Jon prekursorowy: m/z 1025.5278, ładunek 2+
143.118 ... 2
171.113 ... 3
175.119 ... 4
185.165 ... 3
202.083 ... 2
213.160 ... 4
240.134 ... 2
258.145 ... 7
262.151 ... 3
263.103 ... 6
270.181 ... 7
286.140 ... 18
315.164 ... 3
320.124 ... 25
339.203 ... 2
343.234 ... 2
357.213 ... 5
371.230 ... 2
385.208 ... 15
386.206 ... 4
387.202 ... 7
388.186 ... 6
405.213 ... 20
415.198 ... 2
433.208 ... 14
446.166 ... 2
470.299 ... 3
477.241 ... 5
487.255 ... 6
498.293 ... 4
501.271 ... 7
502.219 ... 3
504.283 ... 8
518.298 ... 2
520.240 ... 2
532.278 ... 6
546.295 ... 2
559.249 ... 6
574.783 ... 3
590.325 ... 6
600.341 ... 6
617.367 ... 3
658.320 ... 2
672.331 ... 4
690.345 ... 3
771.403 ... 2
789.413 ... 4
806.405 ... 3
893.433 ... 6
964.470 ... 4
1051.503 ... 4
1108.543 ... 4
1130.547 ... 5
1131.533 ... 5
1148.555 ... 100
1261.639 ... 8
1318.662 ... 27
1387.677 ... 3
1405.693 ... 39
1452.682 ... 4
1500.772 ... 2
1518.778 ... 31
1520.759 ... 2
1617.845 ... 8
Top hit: FDGLVLSGLPSASSELSQSR
How sure: 99%
Formula: C88H144N24O32
Share of listed intensity explained: 82%
Cleavages seen: 16 of 19
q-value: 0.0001
Protein: Vitellogenin-2 (vit-2, P05690)
Organism: Caenorhabditis elegans
Residues whose order the peaks leave open: F1-D2, S14-E15, S17-Q18
Peak annotations: 1148.555 y11, 1405.693 y14, 1518.778 y15, 1318.662 y13, 320.124 b3, 405.213 a4, 286.140 DGL internal, 385.208 DGLV internal, 433.208 b4, 504.283 a5, 1261.639 y12, 1617.845 y16, 258.145 LSG internal, 270.181 GLV internal, 532.278 b5, 263.103 b2, 893.433 y8, 590.325 y5, 1130.547 y11-H2O, 357.213 VLSG internal, 1131.533 y11-NH3, 477.241 y4, 1051.503 y10, 175.119 y1, 964.470 y9, 213.160 LV internal, 789.413 b8, 171.113 GL internal, 262.151 y2, 574.783 y11++, 806.405 y7, 185.165 LV-CO internal, 1387.677 y14-H2O, 415.198 b4-H2O, 771.403 b8-H2O, 240.134 LSG-H2O internal, 1500.772 y15-H2O, 371.230 LSGL internal, 143.118 GL-CO internal

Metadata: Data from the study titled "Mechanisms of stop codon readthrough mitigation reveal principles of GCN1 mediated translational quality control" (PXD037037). Organisms in this study: Caenorhabditis elegans and Homo sapiens. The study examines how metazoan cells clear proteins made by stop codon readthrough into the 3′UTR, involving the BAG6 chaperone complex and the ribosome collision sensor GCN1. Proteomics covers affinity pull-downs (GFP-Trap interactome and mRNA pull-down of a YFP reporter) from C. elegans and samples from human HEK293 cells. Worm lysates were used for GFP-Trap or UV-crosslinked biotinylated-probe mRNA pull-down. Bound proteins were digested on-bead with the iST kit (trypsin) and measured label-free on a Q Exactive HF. Digestion enzyme: trypsin. Recorded with HCD fragmentation (instrument: Q Exactive HF).